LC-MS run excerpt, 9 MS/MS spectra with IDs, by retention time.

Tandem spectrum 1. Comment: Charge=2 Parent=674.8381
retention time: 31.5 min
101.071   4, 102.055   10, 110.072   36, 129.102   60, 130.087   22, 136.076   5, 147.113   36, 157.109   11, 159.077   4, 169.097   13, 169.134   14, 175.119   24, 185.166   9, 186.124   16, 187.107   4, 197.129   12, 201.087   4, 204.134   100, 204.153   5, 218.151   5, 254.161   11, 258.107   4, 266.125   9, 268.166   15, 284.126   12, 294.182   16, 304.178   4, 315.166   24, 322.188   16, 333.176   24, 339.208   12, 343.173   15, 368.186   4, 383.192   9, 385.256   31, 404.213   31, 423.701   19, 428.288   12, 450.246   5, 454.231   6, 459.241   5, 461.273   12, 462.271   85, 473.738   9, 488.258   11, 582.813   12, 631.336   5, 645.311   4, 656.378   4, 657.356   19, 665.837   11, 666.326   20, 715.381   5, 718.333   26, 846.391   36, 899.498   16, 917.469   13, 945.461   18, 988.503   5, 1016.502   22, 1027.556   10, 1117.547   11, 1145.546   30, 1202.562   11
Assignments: 101.071 -> Q immonium; 102.055 -> E immonium; 129.102 -> y1-H2O; 130.087 -> y1-NH3; 147.113 -> y1; 186.124 -> y2-H2O; 187.107 -> y2-NH3; 201.087 -> internal-AE; 204.134 -> y2; 254.161 -> b2; 258.107 -> internal-AEG; 315.166 -> y3-H2O; 333.176 -> y3; 404.213 -> y4; 423.701 -> b7++; 631.336 -> y6; 665.837 -> precursor-H2O++; 666.326 -> precursor-NH3++; 718.333 -> b6; 846.391 -> b7; 917.469 -> a8; 945.461 -> b8; 988.503 -> a9; 1016.502 -> b9; 1117.547 -> a10; 1145.546 -> b10; 1202.562 -> b11
Best hit: RPFAMDQVAEGK
Probability: 99%
Not ruled out: n/a
Bonds covered: 7 of 11; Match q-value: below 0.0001; Taxon: Myxococcus xanthus

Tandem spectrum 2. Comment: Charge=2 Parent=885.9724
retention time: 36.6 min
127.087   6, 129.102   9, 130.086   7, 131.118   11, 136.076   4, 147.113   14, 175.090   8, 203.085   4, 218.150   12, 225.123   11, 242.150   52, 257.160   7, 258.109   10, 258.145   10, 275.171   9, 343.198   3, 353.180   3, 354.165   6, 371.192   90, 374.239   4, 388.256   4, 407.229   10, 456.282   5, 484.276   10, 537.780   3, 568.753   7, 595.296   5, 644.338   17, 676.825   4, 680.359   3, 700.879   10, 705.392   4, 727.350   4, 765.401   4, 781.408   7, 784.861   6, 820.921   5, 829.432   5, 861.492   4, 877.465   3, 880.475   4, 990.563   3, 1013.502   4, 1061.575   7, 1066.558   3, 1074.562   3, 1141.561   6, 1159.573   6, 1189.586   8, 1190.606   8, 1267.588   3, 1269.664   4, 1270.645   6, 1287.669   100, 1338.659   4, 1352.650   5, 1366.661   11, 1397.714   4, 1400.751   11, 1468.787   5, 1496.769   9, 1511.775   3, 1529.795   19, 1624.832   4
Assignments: 129.102 -> y1-H2O; 130.086 -> y1-NH3; 136.076 -> Y immonium; 147.113 -> y1; 225.123 -> b2-NH3; 242.150 -> b2; 257.160 -> y2-H2O; 258.109 -> internal-QE; 258.145 -> y2-NH3; 275.171 -> y2; 343.198 -> a3; 353.180 -> b3-H2O; 354.165 -> b3-NH3; 371.192 -> b3; 374.239 -> y3; 456.282 -> a4; 484.276 -> b4; 644.338 -> y11++; 700.879 -> y12++; 705.392 -> y6; 765.401 -> y13++; 781.408 -> b7; 820.921 -> y14-NH3++; 829.432 -> y14++; 861.492 -> y7; 877.465 -> precursor-NH3++; 1061.575 -> y9; 1066.558 -> b9; 1190.606 -> y10; 1269.664 -> y11-H2O; 1270.645 -> y11-NH3; 1287.669 -> y11; 1397.714 -> b12; 1400.751 -> y12; 1468.787 -> a13; 1496.769 -> b13; 1511.775 -> y13-H2O; 1529.795 -> y13; 1624.832 -> b14
Best hit: IQELPEAERPAYVQK
Probability: 99%
Not ruled out: n/a
Bonds covered: 12 of 14; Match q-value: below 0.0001; Taxon: Myxococcus xanthus

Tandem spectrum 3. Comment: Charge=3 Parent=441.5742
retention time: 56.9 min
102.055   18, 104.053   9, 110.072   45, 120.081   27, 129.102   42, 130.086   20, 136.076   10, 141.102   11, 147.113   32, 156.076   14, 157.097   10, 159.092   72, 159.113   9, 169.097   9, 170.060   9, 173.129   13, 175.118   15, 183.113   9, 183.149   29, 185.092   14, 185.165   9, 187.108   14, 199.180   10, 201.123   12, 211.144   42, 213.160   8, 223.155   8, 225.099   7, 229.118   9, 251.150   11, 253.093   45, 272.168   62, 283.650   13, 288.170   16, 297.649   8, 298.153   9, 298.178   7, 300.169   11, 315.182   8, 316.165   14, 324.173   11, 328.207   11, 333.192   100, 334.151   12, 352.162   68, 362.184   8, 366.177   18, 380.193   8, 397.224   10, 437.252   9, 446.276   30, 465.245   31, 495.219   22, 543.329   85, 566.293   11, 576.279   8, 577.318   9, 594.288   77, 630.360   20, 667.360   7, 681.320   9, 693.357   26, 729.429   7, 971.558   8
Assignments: 102.055 -> E immonium; 110.072 -> H immonium; 129.102 -> y1-H2O; 130.086 -> y1-NH3; 147.113 -> y1; 157.097 -> internal-SP-CO; 159.092 -> W immonium; 183.149 -> internal-PL-CO; 185.092 -> internal-SP; 187.108 -> a2; 201.123 -> internal-EV-CO; 211.144 -> internal-PL; 223.155 -> internal-HI-CO; 225.099 -> internal-DH-CO; 229.118 -> internal-EV; 251.150 -> internal-HI; 253.093 -> internal-DH; 272.168 -> y4++; 297.649 -> b5++; 298.178 -> internal-SPL; 300.169 -> internal-LW; 315.182 -> y2-H2O; 316.165 -> y2-NH3; 333.192 -> y2; 334.151 -> b3-H2O; 352.162 -> b3; 362.184 -> internal-HIE-H2O; 366.177 -> internal-DHI; 380.193 -> internal-HIE; 397.224 -> internal-PLW; 437.252 -> a4; 446.276 -> y3; 465.245 -> b4; 495.219 -> internal-DHIE; 543.329 -> y4; 566.293 -> a5; 576.279 -> b5-H2O; 594.288 -> b5; 630.360 -> y5; 693.357 -> b6; 729.429 -> y6; 971.558 -> y8
Best hit: VDHIEVSPLWK
Probability: 99%
Not ruled out: n/a
Bonds covered: 8 of 10; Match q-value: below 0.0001; Taxon: Myxococcus xanthus

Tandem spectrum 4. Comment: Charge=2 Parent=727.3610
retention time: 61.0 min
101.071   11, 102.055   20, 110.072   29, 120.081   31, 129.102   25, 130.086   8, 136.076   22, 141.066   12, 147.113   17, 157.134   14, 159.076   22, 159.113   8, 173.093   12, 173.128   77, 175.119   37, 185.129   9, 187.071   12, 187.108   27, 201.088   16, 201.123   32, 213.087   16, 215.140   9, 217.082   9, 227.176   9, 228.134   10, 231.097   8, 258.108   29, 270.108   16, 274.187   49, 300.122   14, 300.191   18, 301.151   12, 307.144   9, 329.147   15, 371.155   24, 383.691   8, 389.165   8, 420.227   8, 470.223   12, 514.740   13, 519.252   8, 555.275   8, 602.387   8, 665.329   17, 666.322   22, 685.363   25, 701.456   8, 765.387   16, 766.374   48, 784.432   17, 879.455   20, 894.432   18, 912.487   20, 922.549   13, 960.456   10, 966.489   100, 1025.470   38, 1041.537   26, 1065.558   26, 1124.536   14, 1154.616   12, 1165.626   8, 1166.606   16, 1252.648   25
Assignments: 102.055 -> E immonium; 120.081 -> F immonium; 141.066 -> b2-H2O; 159.076 -> b2; 175.119 -> y1; 270.108 -> b3-H2O; 274.187 -> y2; 300.191 -> internal-VSL; 371.155 -> b4-H2O; 383.691 -> y6++; 389.165 -> b4; 470.223 -> b5-H2O; 665.329 -> y5; 766.374 -> y6; 879.455 -> y7; 966.489 -> y8; 1065.558 -> y9; 1166.606 -> y10
Best hit: ASETVSLTFEDVR
Probability: 99%
Not ruled out: n/a
Bonds covered: 9 of 12; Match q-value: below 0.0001; Taxon: Myxococcus xanthus
Further peaks fit a co-eluting peptide: AEGAVMEVFTQDR (2+, m/z 726.84): 201.088 -> b2; 258.108 -> b3; 329.147 -> b4; 519.252 -> y4; 666.322 -> y5; 765.387 -> y6; 894.432 -> y7; 1025.470 -> y8; 1124.536 -> y9

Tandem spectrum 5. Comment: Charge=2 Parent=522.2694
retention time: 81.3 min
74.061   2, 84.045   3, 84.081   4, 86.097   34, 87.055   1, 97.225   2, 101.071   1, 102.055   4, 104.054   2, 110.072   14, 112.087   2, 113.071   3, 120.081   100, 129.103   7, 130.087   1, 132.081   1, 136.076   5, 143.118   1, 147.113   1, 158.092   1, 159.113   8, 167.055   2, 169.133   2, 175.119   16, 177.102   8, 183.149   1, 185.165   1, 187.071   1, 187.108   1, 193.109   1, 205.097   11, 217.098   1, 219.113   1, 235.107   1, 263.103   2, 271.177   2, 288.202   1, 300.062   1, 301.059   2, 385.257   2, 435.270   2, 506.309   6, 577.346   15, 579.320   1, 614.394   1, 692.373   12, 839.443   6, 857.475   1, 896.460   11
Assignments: 86.097 -> L/I immonium; 112.087 -> R-NH3 immonium; 120.081 -> F immonium; 158.092 -> y1-NH3; 175.119 -> y1; 177.102 -> a2; 187.071 -> internal-DA; 205.097 -> b2; 219.113 -> internal-AF; 235.107 -> internal-FD-CO; 263.103 -> internal-FD; 271.177 -> y2-NH3; 288.202 -> y2; 435.270 -> y3; 506.309 -> y4; 577.346 -> y5; 692.373 -> y6; 839.443 -> y7; 896.460 -> y8
Best hit: FGFDAAFLR
Probability: 99%
Not ruled out: n/a
Bonds covered: 8 of 8; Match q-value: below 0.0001; Taxon: Myxococcus xanthus

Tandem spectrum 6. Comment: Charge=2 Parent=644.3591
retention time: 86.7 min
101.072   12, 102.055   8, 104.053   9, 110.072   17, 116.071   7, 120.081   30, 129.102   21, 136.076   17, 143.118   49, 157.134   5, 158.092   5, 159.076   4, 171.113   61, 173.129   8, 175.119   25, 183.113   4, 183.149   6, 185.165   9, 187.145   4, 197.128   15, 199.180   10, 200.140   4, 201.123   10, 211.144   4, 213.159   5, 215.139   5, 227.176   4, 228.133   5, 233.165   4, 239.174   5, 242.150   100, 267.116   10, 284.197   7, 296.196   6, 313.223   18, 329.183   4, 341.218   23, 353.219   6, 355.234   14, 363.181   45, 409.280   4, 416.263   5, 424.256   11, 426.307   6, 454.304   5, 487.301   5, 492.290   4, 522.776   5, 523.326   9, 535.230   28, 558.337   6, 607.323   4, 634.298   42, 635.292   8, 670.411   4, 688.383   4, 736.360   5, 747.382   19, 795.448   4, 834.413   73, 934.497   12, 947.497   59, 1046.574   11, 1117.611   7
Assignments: 104.053 -> M immonium; 143.118 -> a2; 158.092 -> y1-NH3; 171.113 -> b2; 173.129 -> internal-LS-CO; 175.119 -> y1; 183.113 -> internal-LS-H2O; 185.165 -> internal-VL-CO; 201.123 -> internal-LS; 213.159 -> internal-VL; 242.150 -> b3; 284.197 -> internal-LAV; 313.223 -> a4; 341.218 -> b4; 363.181 -> y3; 426.307 -> a5; 454.304 -> b5; 523.326 -> b6-H2O; 535.230 -> y5; 634.298 -> y6; 747.382 -> y7; 834.413 -> y8; 947.497 -> y9; 1046.574 -> y10; 1117.611 -> y11
Best hit: GLAVLSIVGDGMR
Probability: 99%
Not ruled out: n/a
Bonds covered: 9 of 12; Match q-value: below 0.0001; Taxon: Myxococcus xanthus

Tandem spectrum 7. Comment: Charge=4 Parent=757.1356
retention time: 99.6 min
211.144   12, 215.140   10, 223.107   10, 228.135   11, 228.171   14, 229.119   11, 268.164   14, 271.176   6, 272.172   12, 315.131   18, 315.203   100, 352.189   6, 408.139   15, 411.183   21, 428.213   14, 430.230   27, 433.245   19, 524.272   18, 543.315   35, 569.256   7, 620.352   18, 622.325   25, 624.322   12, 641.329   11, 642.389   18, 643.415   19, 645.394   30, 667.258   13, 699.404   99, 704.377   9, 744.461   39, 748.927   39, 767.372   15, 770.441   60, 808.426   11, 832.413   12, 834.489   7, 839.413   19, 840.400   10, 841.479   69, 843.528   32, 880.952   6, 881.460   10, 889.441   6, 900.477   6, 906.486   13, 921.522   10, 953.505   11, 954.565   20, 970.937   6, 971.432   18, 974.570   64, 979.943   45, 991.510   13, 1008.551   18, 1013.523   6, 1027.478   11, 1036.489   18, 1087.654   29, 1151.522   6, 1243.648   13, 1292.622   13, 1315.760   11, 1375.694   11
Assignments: 211.144 -> b2-NH3; 228.135 -> internal-AGV; 228.171 -> b2; 229.119 -> internal-DL; 315.203 -> y3; 408.139 -> internal-YED; 430.230 -> y4; 543.315 -> y5; 642.389 -> y6; 699.404 -> y7; 767.372 -> b16-H2O++; 770.441 -> y8; 832.413 -> b8; 841.479 -> y9; 889.441 -> b9; 954.565 -> y10; 970.937 -> b19-H2O++; 971.432 -> b19-NH3++; 979.943 -> b19++; 1027.478 -> b20-H2O++; 1036.489 -> b20++; 1292.622 -> b13
Best hit: VKESSGPFGFNAATGTYEDLLAAGVIDPAK
Probability: 90%
Not ruled out: n/a
Bonds covered: 13 of 29; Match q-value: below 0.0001; Taxon: Myxococcus xanthus
Further peaks fit a co-eluting peptide: QADLLMVVGTINLK (2+, m/z 757.94): 315.131 -> b3; 428.213 -> b4; 645.394 -> y6; 744.461 -> y7; 843.528 -> y8; 974.570 -> y9; 1087.654 -> y10; 1315.760 -> y12

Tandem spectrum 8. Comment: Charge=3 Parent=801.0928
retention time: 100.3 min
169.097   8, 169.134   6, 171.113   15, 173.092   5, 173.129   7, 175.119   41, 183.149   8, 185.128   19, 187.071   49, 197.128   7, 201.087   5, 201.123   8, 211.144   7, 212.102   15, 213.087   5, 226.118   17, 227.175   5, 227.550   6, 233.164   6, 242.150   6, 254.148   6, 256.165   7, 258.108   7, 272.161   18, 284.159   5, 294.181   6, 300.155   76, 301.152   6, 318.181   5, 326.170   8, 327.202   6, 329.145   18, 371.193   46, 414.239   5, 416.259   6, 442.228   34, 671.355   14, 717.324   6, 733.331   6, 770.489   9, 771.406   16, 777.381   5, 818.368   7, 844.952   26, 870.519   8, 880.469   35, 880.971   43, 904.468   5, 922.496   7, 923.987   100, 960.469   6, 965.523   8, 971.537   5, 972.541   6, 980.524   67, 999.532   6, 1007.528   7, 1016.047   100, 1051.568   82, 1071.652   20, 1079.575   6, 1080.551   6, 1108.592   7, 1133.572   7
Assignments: 173.129 -> internal-LS-CO; 175.119 -> y1; 185.128 -> internal-AL; 187.071 -> b2; 201.123 -> internal-LS; 256.165 -> internal-ALA; 272.161 -> a3; 300.155 -> b3; 327.202 -> internal-ALAA; 371.193 -> b4; 442.228 -> b5; 671.355 -> y12++; 771.406 -> y14++; 844.952 -> y15++; 870.519 -> y8; 880.469 -> y16++; 880.971 -> y16++ M+1; 923.987 -> y17++; 971.537 -> y18-H2O++; 980.524 -> y18++; 999.532 -> y9; 1007.528 -> y19-NH3++; 1016.047 -> y19++; 1051.568 -> y20++
Best hit: DALAALSAFTVGEREPELAAITR
Probability: 99%
Not ruled out: n/a
Bonds covered: 12 of 22; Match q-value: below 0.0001; Taxon: Myxococcus xanthus

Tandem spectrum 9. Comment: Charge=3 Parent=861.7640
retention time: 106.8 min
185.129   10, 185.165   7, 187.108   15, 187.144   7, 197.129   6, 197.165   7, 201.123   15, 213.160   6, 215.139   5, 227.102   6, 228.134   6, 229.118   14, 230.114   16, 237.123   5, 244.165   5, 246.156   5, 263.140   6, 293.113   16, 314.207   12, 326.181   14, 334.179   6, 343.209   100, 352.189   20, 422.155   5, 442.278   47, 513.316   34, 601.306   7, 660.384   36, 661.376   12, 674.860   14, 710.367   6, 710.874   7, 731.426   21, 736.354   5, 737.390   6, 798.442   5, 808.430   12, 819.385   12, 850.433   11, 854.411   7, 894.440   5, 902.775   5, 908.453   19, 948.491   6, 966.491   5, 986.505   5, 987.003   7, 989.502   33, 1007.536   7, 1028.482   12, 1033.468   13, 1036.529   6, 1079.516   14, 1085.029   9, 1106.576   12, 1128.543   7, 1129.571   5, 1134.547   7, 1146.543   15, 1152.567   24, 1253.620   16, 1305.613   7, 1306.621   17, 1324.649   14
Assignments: 185.129 -> internal-LA; 187.108 -> internal-SV; 197.129 -> internal-VP; 201.123 -> a2; 229.118 -> b2; 230.114 -> internal-AGT; 246.156 -> y2; 293.113 -> internal-YE; 326.181 -> y3-NH3; 343.209 -> y3; 422.155 -> internal-YEE; 442.278 -> y4; 513.316 -> y5; 660.384 -> y6; 710.367 -> y13-H2O++; 710.874 -> y13-H2O++ M+1; 731.426 -> y7; 989.502 -> y9; 1033.468 -> b12; 1128.543 -> b13-H2O; 1134.547 -> y10-H2O; 1146.543 -> b13; 1152.567 -> y10; 1253.620 -> y11; 1324.649 -> y12
Best hit: IDAGTSSVGGGMLLATYEEAFAVPAR
Probability: 99%
Not ruled out: n/a
Bonds covered: 13 of 25; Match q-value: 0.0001; Taxon: Myxococcus xanthus

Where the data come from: Organism: Myxococcus xanthus DK 1622. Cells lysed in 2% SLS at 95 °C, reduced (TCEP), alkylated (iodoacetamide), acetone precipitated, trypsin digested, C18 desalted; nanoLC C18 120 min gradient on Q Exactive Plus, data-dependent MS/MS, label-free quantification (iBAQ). Sample conditions: strain: DK1622 derivative. Proteolysis: trypsin.